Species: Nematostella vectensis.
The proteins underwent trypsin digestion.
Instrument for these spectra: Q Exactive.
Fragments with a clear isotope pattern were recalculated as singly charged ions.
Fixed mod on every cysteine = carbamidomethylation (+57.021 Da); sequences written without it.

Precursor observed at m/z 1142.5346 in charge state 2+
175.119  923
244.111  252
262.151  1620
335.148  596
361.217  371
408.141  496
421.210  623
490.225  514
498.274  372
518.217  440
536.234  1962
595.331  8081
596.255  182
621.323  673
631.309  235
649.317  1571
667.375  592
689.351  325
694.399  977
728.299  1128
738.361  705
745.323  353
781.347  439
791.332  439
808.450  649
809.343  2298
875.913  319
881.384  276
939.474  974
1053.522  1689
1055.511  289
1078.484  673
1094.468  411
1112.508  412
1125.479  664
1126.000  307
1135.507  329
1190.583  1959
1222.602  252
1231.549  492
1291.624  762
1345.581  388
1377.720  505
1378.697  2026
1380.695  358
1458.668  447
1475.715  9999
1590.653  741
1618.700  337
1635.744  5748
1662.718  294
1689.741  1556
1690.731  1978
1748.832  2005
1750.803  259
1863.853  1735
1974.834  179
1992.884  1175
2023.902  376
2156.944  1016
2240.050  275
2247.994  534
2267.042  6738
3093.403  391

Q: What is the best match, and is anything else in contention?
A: KYEDICPSTHNMNVPHVSR
How sure: 99%
Other contenders: nothing close

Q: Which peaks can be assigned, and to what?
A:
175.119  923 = y(1)
244.111  252 = none
262.151  1620 = y(2)
335.148  596 = none
361.217  371 = y(3)
408.141  496 = int YED
421.210  623 = b(3)
490.225  514 = none
498.274  372 = y(4)
518.217  440 = b(4)-H2O
536.234  1962 = b(4)
595.331  8081 = y(5)
596.255  182 = none
621.323  673 = a(5)
631.309  235 = b(5)-H2O
649.317  1571 = b(5)
667.375  592 = none
689.351  325 = none
694.399  977 = y(6)
728.299  1128 = none
738.361  705 = y(13)(2+)
745.323  353 = none
781.347  439 = none
791.332  439 = b(6)-H2O
808.450  649 = y(7)
809.343  2298 = b(6)
875.913  319 = none
881.384  276 = none
939.474  974 = y(8)
1053.522  1689 = y(9)
1055.511  289 = none
1078.484  673 = y(18)(2+)
1094.468  411 = b(9)
1112.508  412 = none
1125.479  664 = none
1126.000  307 = none
1135.507  329 = none
1190.583  1959 = y(10)
1222.602  252 = none
1231.549  492 = b(10)
1291.624  762 = y(11)
1345.581  388 = b(11)
1377.720  505 = none
1378.697  2026 = none
1380.695  358 = none
1458.668  447 = none
1475.715  9999 = y(13)
1590.653  741 = b(13)
1618.700  337 = y(14)-NH3
1635.744  5748 = y(14)
1662.718  294 = none
1689.741  1556 = b(14)
1690.731  1978 = b(14) isotope
1748.832  2005 = y(15)
1750.803  259 = none
1863.853  1735 = y(16)
1974.834  179 = none
1992.884  1175 = y(17)
2023.902  376 = none
2156.944  1016 = none
2240.050  275 = none
2247.994  534 = none
2267.042  6738 = none
3093.403  391 = none

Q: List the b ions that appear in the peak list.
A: b3, b4, b5, b6, b9, b10, b11, b13 and b14.